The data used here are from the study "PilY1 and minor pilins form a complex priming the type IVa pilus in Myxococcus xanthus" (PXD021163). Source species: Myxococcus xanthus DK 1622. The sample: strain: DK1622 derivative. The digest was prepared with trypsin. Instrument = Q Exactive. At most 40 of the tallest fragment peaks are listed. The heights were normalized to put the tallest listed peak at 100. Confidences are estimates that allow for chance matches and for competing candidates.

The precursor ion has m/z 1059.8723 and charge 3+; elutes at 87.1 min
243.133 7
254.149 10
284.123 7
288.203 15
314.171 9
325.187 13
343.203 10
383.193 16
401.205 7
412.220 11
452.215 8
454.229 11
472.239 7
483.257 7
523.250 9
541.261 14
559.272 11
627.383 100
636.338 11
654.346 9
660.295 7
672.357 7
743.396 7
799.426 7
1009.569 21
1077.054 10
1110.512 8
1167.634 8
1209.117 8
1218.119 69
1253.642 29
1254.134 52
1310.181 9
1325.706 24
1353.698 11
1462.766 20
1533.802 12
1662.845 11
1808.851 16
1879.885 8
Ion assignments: y2 +LR at 288.203; y5 +PIE at 627.383; y7 +GD at 799.426; y9 +PL at 1009.569; y11 +GT at 1167.634; y13 +GT at 1325.706; y14 +H at 1462.766; y15 +A at 1533.802; y16 +E at 1662.845; y23^2 at 1218.119; y24^2 +A at 1253.642; y25^2 +L at 1310.181; y26^2 +S at 1353.698; b3 +ALE at 314.171; b4 +S at 401.205; b5 +A at 472.239; b6 +S at 559.272; b7 +L at 672.357; b8 +A at 743.396; y23-18^2 at 1209.117; b4-18 at 383.193; b5-18 at 454.229; b6-18 at 541.261; b7-18 at 654.346; int(LE) at 243.133; int(PAD) at 284.123; int(PADVNY) at 660.295; y24^2 iso1 at 1254.134
Ranking:
1. ALESASLAPADVNYIEAHGTGTPLGDPIELR (99%)
Chemical formula: C139H221N37O48 | Mass error: -1.2 ppm | Cleavages seen: 15 of 30 | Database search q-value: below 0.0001 | Observed mass: 3176.595 Da